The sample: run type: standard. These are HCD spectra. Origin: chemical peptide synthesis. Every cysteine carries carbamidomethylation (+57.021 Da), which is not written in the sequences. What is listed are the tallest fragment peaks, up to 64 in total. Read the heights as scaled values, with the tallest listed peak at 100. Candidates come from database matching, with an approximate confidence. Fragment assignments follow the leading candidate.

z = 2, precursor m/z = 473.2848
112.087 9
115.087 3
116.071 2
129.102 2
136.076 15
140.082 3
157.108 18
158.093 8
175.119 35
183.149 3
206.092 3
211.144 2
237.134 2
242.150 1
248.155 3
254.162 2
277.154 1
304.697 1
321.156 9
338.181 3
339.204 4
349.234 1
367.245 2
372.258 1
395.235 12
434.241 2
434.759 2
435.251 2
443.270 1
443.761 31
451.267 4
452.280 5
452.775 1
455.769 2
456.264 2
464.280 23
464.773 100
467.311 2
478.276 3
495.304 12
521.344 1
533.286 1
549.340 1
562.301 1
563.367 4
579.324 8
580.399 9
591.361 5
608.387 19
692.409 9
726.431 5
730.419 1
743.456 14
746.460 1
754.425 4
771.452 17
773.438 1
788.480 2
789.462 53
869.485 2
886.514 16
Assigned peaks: y1 +R 175.12, y2 +Y 338.18, y3 +L 451.27, y4 +Q 579.32, y5 +L 692.41, y6 +P 789.46, y6 2+ 395.24, b2 +RP 254.16, b3 +L 367.25, b4 +Q 495.30, b4 2+ 248.16, b5 +L 608.39, b5 2+ 304.70, b6 +Y 771.45, y1-H2O 157.11, y1-NH3 158.09, y2-NH3 321.16, y3-NH3 434.24, y4-NH3 562.30, b2-NH3 237.13, b3-H2O 349.23, b4-NH3 478.28, b5-NH3 591.36, b6-NH3 754.43, a4 467.31, a6 743.46, prec-H2O 2+ 464.28, prec-NH3 2+ 464.77, internal-PL-CO 183.15, internal-PL 211.14, internal-LQ 242.15, internal-LY 277.15, internal-PLQ 339.20, imm R-NH3 112.09, imm Y 136.08
Proposed sequence: RPLQLYR
Probability correct: 99%
Runners-up: none
PTMs: none
Calculated monoisotopic mass: 944.5556 Da
Cleavages seen: 6 of 6
Observed mass: 944.555 Da
Order not fixed by the main ion series: none